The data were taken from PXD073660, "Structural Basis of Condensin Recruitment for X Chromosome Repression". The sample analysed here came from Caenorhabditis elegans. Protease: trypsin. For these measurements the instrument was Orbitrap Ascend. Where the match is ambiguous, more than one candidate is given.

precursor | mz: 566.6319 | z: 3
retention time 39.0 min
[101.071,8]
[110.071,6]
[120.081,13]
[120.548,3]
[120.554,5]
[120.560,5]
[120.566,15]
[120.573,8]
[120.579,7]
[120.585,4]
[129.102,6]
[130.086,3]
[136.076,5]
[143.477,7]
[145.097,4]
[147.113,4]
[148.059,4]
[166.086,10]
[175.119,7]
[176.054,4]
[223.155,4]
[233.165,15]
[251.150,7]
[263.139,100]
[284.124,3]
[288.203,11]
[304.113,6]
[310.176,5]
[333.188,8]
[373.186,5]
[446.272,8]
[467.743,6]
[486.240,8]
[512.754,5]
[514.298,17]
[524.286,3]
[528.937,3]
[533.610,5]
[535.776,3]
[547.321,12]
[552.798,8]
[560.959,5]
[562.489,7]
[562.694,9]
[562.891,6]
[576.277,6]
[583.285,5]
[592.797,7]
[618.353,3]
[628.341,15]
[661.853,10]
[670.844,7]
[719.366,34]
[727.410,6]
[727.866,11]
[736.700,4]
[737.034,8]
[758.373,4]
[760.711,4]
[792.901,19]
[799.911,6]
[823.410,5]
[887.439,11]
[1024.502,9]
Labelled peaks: 175.119: y1 +R, 288.203: y2 +I, 514.298: y4 +PE, 628.341: y5 +N, 727.410: y6 +V, 887.439: y7 +C[+57.0215], 1024.502: y8 +H, 512.754: y8++, 661.853: y10++ +K[+57.0215]I, 719.366: y11++ +D, 792.901: y12++ +F, 528.937: y12+++, 486.240: b7++, 535.776: b8++ +V, 592.797: b9++ +N, 233.165: a2, 560.959: prec-NH3+++, 110.071: immonium H, 120.081: immonium F
Suggested sequence: LFDK[+57.0215]IHC[+57.0215]VNPEIR
Reliability: likely, 70%
Precursor neutral mass: 1696.874 Da